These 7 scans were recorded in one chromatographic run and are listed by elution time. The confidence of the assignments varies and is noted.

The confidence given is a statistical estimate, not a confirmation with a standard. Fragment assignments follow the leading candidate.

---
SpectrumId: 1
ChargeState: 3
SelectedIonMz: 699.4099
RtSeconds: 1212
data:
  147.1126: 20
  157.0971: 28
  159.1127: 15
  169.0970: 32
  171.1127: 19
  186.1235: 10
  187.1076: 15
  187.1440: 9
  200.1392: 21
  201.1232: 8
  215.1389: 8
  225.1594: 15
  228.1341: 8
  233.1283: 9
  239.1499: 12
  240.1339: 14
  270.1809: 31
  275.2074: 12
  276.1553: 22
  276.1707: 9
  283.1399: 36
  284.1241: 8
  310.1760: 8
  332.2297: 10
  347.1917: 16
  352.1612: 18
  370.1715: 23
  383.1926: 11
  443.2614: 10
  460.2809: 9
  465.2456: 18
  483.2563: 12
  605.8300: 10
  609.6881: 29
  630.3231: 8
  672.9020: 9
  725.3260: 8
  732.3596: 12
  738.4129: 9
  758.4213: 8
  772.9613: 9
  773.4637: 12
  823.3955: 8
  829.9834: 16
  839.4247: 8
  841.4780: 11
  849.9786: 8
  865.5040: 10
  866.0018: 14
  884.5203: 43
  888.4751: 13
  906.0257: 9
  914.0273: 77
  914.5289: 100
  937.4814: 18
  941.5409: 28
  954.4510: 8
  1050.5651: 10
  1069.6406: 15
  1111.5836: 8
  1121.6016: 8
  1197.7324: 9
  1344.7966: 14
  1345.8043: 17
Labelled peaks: 147.1126 y1 | 332.2297 y2 | 941.5409 y8 | 1069.6406 y9 | 1197.7324 y10 | 1344.7966 y11 | 672.9020 y11++ | 772.9613 y13++ | 829.9834 y14++ | 865.5040 y15++ | 914.0273 y16++ | 609.6881 y16+++ | 157.0971 b2 | 270.1809 b3 | 443.2614 y3-NH3 | 283.1399 int PAN | 284.1241 int PGE | 370.1715 int PANS | 383.1926 int PGEV | 483.2563 int PANSI | 630.3231 int PANSIF | 773.4637 y13++ 13C | 866.0018 y15++ 13C | 914.5289 y16++ 13C | 1345.8043 y11 13C
Proposed sequence: GVIPANSIFKKPGEVVQK(cam)K
Est. probability: 0.55
Alternatives: GVIPANSIFKKPGEVVQKK(cam) (prob. 0.10); GVIPANSIFKK(cam)PGEVVQKK (prob. 0.10); something unlisted (prob. 0.25)
The fragments leave the site open.

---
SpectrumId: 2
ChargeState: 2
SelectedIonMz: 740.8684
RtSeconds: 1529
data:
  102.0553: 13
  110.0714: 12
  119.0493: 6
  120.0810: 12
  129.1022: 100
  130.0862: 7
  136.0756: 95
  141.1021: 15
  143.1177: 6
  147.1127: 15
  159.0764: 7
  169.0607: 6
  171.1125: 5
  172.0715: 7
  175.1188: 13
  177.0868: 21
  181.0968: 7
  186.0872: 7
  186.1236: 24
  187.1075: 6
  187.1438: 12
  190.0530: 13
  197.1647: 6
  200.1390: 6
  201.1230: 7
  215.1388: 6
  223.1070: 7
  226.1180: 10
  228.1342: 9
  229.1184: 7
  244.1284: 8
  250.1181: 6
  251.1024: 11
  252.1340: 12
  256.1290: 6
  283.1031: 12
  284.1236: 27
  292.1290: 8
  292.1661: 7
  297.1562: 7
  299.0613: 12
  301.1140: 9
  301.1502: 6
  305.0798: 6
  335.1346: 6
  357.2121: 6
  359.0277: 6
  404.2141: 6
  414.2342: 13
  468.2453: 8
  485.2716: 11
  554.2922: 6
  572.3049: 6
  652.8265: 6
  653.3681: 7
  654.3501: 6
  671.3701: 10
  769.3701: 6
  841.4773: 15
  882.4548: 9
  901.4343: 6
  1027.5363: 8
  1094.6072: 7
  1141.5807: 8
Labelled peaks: 177.0868 y2 | 301.1502 b2 | 414.2342 b3 | 485.2716 b4 | 572.3049 b5 | 671.3701 b6 | 841.4773 b8 | 1027.5363 b10 | 1141.5807 b11 | 652.8265 b12++ | 159.0764 y2-H2O | 284.1236 b2-NH3 | 468.2453 b4-NH3 | 554.2922 b5-H2O | 654.3501 b6-NH3 | 283.1031 int EGN-H2O | 301.1140 int EGN | 335.1346 int GNY | 357.2121 int SVAV | 102.0553 immonium E | 136.0756 immonium Y
Proposed sequence: (cam)-DKIASVAVEGNYSA
Est. probability: 0.60
Alternatives: DK(cam)IASVAVEGNYSA (prob. 0.10); something unlisted (prob. 0.30)
The fragments leave the site open.

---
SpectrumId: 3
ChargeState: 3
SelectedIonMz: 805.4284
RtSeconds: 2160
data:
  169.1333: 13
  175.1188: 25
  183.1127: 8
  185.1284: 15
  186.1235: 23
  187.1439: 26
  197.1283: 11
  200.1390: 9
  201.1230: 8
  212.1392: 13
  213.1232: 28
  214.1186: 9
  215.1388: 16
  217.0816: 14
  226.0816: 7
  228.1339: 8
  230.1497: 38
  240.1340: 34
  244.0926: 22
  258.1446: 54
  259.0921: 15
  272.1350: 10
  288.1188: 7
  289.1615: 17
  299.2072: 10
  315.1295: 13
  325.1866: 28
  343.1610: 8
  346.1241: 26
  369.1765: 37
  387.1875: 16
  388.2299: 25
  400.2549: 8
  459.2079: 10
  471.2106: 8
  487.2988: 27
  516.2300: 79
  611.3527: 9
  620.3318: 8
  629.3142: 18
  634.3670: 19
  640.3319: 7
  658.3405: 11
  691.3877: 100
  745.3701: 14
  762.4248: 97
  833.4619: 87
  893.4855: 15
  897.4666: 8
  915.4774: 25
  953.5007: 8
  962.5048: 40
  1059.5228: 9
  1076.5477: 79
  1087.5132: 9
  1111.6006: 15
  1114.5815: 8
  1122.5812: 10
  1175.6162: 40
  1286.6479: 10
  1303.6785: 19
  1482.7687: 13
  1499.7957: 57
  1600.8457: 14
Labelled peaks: 175.1188 y1 | 289.1615 y2 | 388.2299 y3 | 487.2988 y4 | 634.3670 y5 | 691.3877 y6 | 762.4248 y7 | 833.4619 y8 | 962.5048 y9 | 1076.5477 y10 | 1175.6162 y11 | 1303.6785 y12 | 1499.7957 y14 | 1600.8457 y15 | 893.4855 y17++ | 1122.5812 y21++ | 258.1446 b2 | 387.1875 b3 | 516.2300 b4 | 629.3142 b5 | 915.4774 b8 | 1111.6006 b10 | 620.3318 b11++ | 272.1350 y2-NH3 | 1059.5228 y10-NH3 | 1286.6479 y12-NH3 | 1482.7687 y14-NH3 | 240.1340 b2-H2O | 369.1765 b3-H2O | 897.4666 b8-H2O | 230.1497 a2 | 169.1333 int PV-CO | 186.1235 int GK | 197.1283 int PV | 200.1390 int VQ-CO | 214.1186 int VN | 217.0816 int SE | 226.0816 int NE-H2O | 228.1339 int VQ | 244.0926 int NE | 259.0921 int EE | 299.2072 int IGK | 315.1295 int NEA | 325.1866 int PVQ | 343.1610 int VNE | 346.1241 int SEE | 400.2549 int IGKT | 459.2079 int SEEI
Proposed sequence: (cam)-ISEEIGKTPVQVNEAAGFVVNR
Est. probability: 0.90
Alternatives: -
PTMs: carbamidomethylation on the N-terminus; Matched intensity: 87%; Cleavages seen: 19 of 21

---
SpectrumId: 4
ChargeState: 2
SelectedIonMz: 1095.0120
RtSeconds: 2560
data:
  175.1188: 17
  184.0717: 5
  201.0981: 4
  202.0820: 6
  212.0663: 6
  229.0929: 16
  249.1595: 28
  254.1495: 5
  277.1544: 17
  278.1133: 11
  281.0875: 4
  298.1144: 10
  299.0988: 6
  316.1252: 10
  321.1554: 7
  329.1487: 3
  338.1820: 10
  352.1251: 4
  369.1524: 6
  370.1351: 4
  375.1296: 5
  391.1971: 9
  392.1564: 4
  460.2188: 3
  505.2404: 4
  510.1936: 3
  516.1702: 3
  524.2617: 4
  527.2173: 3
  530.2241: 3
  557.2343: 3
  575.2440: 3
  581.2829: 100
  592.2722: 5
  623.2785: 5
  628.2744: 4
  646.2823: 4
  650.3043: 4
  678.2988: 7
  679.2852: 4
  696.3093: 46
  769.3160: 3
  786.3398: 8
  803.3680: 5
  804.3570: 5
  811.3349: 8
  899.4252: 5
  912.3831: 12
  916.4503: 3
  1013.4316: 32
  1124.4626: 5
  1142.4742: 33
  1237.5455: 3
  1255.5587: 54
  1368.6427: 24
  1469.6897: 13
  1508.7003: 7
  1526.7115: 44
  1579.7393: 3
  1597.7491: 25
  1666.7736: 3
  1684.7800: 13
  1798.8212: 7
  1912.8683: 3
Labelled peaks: 175.1188 y1 | 338.1820 y2 | 524.2617 y3 | 581.2829 y4 | 696.3093 y5 | 811.3349 y6 | 912.3831 y7 | 1013.4316 y8 | 1142.4742 y9 | 1255.5587 y10 | 1368.6427 y11 | 1469.6897 y12 | 1526.7115 y13 | 1597.7491 y14 | 1684.7800 y15 | 1798.8212 y16 | 1912.8683 y17 | 277.1544 b2 | 391.1971 b3 | 505.2404 b4 | 592.2722 b5 | 321.1554 y2-NH3 | 679.2852 y5-NH3 | 1124.4626 y9-H2O | 1237.5455 y10-H2O | 1508.7003 y13-H2O | 1579.7393 y14-H2O | 1666.7736 y15-H2O | 575.2440 b5-NH3 | 646.2823 b6-NH3 | 803.3680 b8-H2O | 804.3570 b8-NH3 | 916.4503 b9-H2O | 249.1595 a2 | 184.0717 int NS-H2O | 201.0981 int NN-CO | 202.0820 int NS | 229.0929 int NN | 278.1133 int YN | 298.1144 int NNS-H2O | 316.1252 int NNS | 392.1564 int YNN
Proposed sequence: LYNNSAGTILETTDN(deam)GWYR
Est. probability: 0.99
Alternatives: -
PTMs: deamidation on N15; Matched intensity: 87%; Cleavages seen: 17 of 18; Source protein: Gamma-DL-glutamyl hydrolase (pgdS, C7G5B1)

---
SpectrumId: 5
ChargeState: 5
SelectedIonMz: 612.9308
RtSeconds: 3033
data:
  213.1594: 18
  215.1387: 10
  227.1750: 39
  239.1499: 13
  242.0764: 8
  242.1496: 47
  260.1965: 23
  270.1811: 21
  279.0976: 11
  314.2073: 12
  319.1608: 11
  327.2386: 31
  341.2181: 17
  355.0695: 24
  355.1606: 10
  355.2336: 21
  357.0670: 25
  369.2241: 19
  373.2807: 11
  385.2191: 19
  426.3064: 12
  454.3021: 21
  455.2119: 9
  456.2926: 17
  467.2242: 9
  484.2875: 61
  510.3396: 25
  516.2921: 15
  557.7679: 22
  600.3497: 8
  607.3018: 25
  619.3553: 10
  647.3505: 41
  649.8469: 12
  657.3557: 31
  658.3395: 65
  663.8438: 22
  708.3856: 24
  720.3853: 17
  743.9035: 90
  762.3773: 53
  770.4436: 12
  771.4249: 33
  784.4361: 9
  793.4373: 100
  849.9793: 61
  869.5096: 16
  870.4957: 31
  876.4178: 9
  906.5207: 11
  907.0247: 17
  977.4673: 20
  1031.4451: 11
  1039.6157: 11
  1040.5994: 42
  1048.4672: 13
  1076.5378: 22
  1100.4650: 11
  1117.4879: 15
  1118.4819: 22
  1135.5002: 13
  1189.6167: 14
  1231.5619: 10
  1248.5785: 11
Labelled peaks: 260.1965 y2 | 373.2807 y3 | 510.3396 y4 | 600.3497 y10++ | 708.3856 y12++ | 743.9035 y13++ | 793.4373 y14++ | 849.9793 y15++ | 906.5207 y16++ | 385.2191 b3 | 484.2875 b4 | 647.3505 b5 | 762.3773 b6 | 876.4178 b7 | 467.2242 b8++ | 1048.4672 b9 | 1135.5002 b10 | 1248.5785 b11 | 784.4361 y14-H2O++ | 239.1499 b2-NH3 | 1031.4451 b9-NH3 | 1117.4879 b10-H2O | 1118.4819 b10-NH3 | 1231.5619 b11-NH3 | 456.2926 a4 | 619.3553 a5 | 213.1594 int IV | 227.1750 int LI | 279.0976 int YD | 314.2073 int SLI | 907.0247 y16++ 13C
Proposed sequence: VREVYDNGDSLIIVATDRISAFDHILK as its M+1 isotope
Est. probability: 0.99
Alternatives: -
PTMs: none; Matched intensity: 53%; Cleavages seen: 17 of 26; Source protein: Phosphoribosylaminoimidazole-succinocarboxamide synthase (purC, C7GDM8)

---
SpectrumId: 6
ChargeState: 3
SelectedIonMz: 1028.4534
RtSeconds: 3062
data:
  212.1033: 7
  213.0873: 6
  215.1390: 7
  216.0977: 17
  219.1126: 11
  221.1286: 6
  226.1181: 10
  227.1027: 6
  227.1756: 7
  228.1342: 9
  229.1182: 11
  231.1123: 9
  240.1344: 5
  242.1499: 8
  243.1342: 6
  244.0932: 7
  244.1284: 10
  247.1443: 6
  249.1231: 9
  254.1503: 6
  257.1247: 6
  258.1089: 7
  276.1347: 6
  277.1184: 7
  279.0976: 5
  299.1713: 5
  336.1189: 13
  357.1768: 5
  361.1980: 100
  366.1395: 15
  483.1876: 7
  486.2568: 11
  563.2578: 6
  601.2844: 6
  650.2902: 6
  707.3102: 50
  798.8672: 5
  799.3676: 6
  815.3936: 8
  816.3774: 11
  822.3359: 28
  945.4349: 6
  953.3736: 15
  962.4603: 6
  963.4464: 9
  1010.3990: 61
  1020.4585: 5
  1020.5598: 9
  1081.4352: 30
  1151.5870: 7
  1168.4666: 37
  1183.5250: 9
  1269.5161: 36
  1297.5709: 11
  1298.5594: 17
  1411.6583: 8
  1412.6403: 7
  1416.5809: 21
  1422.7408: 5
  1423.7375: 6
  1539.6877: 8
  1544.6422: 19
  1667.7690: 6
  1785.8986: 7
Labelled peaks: 361.1980 y2 | 563.2578 y4 | 650.2902 y5 | 707.3102 y6 | 822.3359 y7 | 953.3736 y8 | 1010.3990 y9 | 1081.4352 y10 | 1168.4666 y11 | 1269.5161 y12 | 1416.5809 y13 | 1544.6422 y15 | 244.1284 b2 | 486.2568 b4 | 601.2844 b5 | 816.3774 b7 | 963.4464 b8 | 1020.4585 b9 | 1183.5250 b10 | 1298.5594 b11 | 1539.6877 b13 | 798.8672 b14++ | 1667.7690 b15 | 226.1181 b2-H2O | 227.1027 b2-NH3 | 945.4349 b8-H2O | 215.1390 int EI-CO | 216.0977 int SQ | 219.1126 int AF | 221.1286 int FT-CO | 229.1182 int IN(deam) | 231.1123 int FT-H2O | 242.1499 int LQ | 243.1342 int EI | 249.1231 int FT | 257.1247 int QGA | 276.1347 int QF | 279.0976 int YD | 299.1713 int LQG | 336.1189 int GYD | 357.1768 int DLQ | 483.1876 int FGYD | 799.3676 b14++ 13C
Proposed sequence: KDEIN(deam)SQFGYDLQGAFTSAGMDGSSDWR
Est. probability: 0.90
Alternatives: KDEINSQ(deam)FGYDLQGAFTSAGMDGSSDWR (prob. 0.05)
The fragments leave the site open.
PTMs: deamidation on N5; Matched intensity: 81%; Cleavages seen: 21 of 27; Source protein: ABC transporter, solute-binding protein (RIL182_01586, C7G847)

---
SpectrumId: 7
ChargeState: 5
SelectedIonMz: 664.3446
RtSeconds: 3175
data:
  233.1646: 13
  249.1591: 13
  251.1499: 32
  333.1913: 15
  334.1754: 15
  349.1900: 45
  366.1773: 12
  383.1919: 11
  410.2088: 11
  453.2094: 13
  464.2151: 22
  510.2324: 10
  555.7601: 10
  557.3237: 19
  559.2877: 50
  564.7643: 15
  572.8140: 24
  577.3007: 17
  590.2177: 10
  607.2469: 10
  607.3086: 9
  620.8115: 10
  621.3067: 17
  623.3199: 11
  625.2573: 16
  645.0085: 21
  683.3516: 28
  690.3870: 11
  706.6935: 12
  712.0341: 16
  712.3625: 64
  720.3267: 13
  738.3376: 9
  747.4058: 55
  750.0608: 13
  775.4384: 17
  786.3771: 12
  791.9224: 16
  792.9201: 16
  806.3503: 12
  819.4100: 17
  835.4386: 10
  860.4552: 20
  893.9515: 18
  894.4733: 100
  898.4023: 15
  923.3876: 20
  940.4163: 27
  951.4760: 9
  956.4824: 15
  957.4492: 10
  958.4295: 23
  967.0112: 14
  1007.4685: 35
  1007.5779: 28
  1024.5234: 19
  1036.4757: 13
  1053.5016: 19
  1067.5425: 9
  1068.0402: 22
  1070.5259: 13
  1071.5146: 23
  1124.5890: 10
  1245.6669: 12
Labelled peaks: 349.1900 y3 | 464.2151 y4 | 577.3007 y5 | 690.3870 y6 | 747.4058 y7 | 894.4733 y8 | 572.8140 y10++ | 1245.6669 y11 | 791.9224 y14++ | 860.4552 y15++ | 967.0112 y18++ | 645.0085 y18+++ | 1067.5425 y20++ | 712.0341 y20+++ | 625.2573 b6 | 738.3376 b7 | 958.4295 b9 | 1071.5146 b10 | 559.2877 y5-H2O | 607.2469 b6-H2O | 720.3267 b7-H2O | 940.4163 b9-H2O | 1053.5016 b10-H2O | 251.1499 int LH | 334.1754 int LYG | 366.1773 int DLH | 453.2094 int SDLH | 1068.0402 y20++ 13C
Proposed sequence: N(deam)GSDLHLYGLLSNGGVHSHITHLFGLLDMAK
Est. probability: 0.85
Alternatives: NGSDLHLYGLLSN(deam)GGVHSHITHLFGLLDMAK (prob. 0.15)
The fragments leave the site open.
PTMs: deamidation on N1; Matched intensity: 53%; Cleavages seen: 16 of 30; Source protein: 2,3-bisphosphoglycerate-independent phosphoglycerate mutase (gpmI, C7GDM9)

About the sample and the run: Species of origin: Roseburia intestinalis L1-82. Experimental condition: strain: L1-82; genome: PRJNA30005; medium: YCFA with 0.5% glucose; time: mid-exponential phase. Peptides were generated by digestion with trypsin. The peptide ions were fragmented by HCD; the mass spectrometer was Q Exactive.